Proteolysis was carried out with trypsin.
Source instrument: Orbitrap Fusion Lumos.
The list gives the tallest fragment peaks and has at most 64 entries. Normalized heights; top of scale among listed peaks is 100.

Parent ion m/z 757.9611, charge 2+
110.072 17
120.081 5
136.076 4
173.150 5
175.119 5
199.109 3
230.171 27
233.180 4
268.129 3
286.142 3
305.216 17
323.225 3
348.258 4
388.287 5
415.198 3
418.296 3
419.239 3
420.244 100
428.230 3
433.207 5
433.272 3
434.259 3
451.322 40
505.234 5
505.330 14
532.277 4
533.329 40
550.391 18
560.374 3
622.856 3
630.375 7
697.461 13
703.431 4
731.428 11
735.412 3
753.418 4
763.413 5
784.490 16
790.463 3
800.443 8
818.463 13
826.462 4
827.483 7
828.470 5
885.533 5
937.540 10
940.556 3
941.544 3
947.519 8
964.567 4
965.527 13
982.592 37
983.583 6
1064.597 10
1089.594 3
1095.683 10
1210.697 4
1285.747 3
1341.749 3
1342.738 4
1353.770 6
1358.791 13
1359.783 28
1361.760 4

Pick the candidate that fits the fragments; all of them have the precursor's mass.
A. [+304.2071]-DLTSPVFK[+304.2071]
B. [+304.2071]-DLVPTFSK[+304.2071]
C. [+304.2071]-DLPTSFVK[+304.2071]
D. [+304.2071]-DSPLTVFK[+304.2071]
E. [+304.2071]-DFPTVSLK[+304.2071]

Option C.

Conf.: high, 99%
Assigned peaks: {"120.081": "immonium F", "199.109": "int(PT)", "268.129": "int(PTS-H2O)", "286.142": "int(PTS)", "305.216": "intact tag", "420.244": "b_1+", "433.207": "int(PTSF)", "451.322": "y_1+", "505.330": "a_2+", "532.277": "int(PTSFV)", "533.329": "b_2+", "550.391": "y_2+", "630.375": "b_3+", "697.461": "y_3+", "703.431": "a_4+", "731.428": "b_4+", "784.490": "y_4+", "790.463": "a_5+", "800.443": "b_5-H2O+", "818.463": "b_5+", "885.533": "y_5+", "937.540": "a_6+", "947.519": "b_6-H2O+", "965.527": "b_6+", "982.592": "y_6+", "1064.597": "b_7+", "1095.683": "y_7+"}